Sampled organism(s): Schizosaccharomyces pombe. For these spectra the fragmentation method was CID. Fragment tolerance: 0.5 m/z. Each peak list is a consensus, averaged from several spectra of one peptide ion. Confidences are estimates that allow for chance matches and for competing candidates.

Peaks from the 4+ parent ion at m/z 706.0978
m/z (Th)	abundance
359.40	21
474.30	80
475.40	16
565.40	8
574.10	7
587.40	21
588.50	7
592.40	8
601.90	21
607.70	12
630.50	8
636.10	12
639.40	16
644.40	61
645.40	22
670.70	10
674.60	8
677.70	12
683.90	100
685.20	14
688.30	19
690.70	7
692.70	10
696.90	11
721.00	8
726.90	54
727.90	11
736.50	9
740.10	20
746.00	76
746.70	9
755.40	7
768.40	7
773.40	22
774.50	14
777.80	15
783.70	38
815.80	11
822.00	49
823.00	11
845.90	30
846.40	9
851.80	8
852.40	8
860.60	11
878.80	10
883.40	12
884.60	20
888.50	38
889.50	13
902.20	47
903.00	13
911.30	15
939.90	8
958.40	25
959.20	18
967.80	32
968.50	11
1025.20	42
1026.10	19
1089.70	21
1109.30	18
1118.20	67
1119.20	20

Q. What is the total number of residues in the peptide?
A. 24 amino acid residues.

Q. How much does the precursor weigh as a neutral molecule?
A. 2820.362 Da; that is (m/z − 1.00728) times 4.

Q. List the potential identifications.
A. VADFLHTFHHEHTFTIDEGLDALR
Probability: 99%

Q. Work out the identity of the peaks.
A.
359.40	y3
474.30	y4
475.40	y4 iso1
574.10	b14^3
587.40	y5
588.50	y5 iso1
644.40	y6
645.40	y6 iso1
683.90	b17^3
726.90	b18^3
736.50	b12^2
746.00	b19^3
755.40	y7-H2O
773.40	y7
774.50	y7 iso1
783.70	b20^3
822.00	b21^3
846.40	y21^3
860.60	b14^2
888.50	y8
889.50	y8 iso1
902.20	b15-H2O^2 or y23-H2O^3
911.30	b15^2
967.80	b16^2
1025.20	b17^2
1089.70	b18^2
1118.20	b19^2

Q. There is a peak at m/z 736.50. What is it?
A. m/z 736.50 is identified as b12^2, representing the first 12 residues (VADFLHTFHHEH), charge 2+.